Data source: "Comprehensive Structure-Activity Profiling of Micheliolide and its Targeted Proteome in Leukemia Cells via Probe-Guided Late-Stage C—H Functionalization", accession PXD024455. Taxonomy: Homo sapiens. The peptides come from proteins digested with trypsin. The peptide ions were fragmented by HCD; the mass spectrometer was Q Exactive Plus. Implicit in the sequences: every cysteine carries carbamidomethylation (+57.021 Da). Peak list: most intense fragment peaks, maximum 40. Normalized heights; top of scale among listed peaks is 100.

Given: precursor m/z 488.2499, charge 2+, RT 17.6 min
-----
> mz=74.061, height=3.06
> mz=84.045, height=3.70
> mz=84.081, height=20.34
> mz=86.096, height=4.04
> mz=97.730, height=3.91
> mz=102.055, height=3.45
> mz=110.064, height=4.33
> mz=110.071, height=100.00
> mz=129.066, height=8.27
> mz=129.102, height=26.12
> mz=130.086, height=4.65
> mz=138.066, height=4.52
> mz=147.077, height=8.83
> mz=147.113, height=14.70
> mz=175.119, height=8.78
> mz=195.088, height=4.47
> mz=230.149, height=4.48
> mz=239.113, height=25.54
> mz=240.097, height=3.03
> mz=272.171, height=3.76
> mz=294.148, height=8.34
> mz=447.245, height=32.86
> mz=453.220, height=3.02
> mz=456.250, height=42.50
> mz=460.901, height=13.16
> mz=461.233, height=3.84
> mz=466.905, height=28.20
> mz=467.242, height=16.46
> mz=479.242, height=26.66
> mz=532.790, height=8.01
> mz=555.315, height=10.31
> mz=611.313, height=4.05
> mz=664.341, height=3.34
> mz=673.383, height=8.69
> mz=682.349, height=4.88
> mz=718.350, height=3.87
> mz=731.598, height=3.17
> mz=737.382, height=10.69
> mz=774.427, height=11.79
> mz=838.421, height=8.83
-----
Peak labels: y(1) (147.113); y(2) (294.148); y(7) (737.382); y(8) (838.421); b(2) (239.113); b(6) (611.313); b(7) (682.349); y(1)-18 (129.102); y(1)-17 (130.086); y(2)-64 (230.149); y(7)-64 (673.383); b(7)-18 (664.341); precursor-64^2+ (456.250); precursor-18^2+ (479.242); T immonium (74.061); K-17 immonium (84.081); L/I immonium (86.096); H immonium (110.071)
First choice: HTSTLAAM(ox)K
Posterior probability: 99%
Mods: oxidation on M8 | Mass error: -0.3 ppm | Precursor neutral mass: 974.485 Da